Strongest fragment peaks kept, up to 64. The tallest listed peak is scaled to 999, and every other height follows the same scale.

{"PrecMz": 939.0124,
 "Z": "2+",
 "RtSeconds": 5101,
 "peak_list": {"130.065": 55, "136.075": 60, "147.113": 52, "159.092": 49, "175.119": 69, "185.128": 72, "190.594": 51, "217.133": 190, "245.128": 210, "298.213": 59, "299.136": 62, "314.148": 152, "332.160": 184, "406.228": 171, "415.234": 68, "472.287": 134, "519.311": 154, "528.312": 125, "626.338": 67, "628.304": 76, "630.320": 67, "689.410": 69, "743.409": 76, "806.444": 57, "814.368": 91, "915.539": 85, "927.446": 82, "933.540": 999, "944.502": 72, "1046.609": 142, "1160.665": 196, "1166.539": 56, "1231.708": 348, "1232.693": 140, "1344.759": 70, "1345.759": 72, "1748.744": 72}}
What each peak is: y1 (147.113), y4 (406.228), y5 (519.311), y7 (689.410), y9 (933.540), y10 (1046.609), y11 (1160.665), y12 (1231.708), b3 (299.136), b9 (944.502), y9-H2O (915.539), b6-H2O (628.304), b8-NH3 (814.368), b9-NH3 (927.446), internal LA (185.128), internal PF-CO (217.133), internal PF (245.128), internal SPF-H2O (314.148), internal SPF (332.160), internal IPFG (415.234), internal PFSLAN (630.320)
Peptide candidates:
1. NSPFSLANIPFGIITSAK 99%
PTMs: none | Monoisotopic mass: 1876.0094 Da | Matched intensity: 74% | Bond coverage: 9 of 17

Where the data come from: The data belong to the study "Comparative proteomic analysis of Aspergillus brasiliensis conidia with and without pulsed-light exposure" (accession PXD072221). The sample was obtained from Aspergillus brasiliensis CBS 101740. Sample details: strain: CBS 101740; material: conidia; treatment: untreated control; dose: 0 J/cm2. The peptides result from digestion with trypsin. Instrument = Q Exactive HF.